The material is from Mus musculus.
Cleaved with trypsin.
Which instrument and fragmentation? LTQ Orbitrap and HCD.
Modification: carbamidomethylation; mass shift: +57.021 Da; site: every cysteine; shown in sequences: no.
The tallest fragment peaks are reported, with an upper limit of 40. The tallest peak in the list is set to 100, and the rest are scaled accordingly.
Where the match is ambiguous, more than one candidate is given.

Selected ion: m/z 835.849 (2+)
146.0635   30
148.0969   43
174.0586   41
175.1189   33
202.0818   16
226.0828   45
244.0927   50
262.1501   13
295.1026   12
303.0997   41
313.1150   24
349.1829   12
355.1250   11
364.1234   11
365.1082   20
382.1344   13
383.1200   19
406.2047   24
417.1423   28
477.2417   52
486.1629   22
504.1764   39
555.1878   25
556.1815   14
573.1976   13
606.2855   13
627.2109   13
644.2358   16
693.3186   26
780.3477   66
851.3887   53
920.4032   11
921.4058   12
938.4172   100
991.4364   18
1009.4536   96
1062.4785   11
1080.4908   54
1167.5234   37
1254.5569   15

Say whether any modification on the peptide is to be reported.
Reportable modification: yes; acetylation on the N-terminus.

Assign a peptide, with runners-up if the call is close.
[Acetyl]-MENSSAASASSEAGSSR
Estimated probability: 0.99

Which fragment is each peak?
938.42	y10
1009.45	y11
780.35	y8
1080.49	y12
851.39	y9
477.24	y5
244.09	int(EN)
226.08	int(EN-H2O)
303.10	b2
174.06	b1
504.18	b4
1167.52	y13
175.12	y1
146.06	a1
417.14	b3
693.32	y7
406.20	y4
486.16	b4-H2O
991.44	y11-H2O
202.08	int(NS)
644.24	b6-H2O
1254.56	y14
606.29	y6
262.15	y2
573.20	b5-H2O
921.41	y10-H2O isotope
349.18	y3
920.40	y10-H2O
1062.48	y12-H2O

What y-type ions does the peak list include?
y1, y2, y3, y4, y5, y6, y7, y8, y9, y10, y11, y12, y13 and y14.

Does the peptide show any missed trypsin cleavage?
Missed sites: 0.

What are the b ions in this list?
b1, b2, b3 and b4.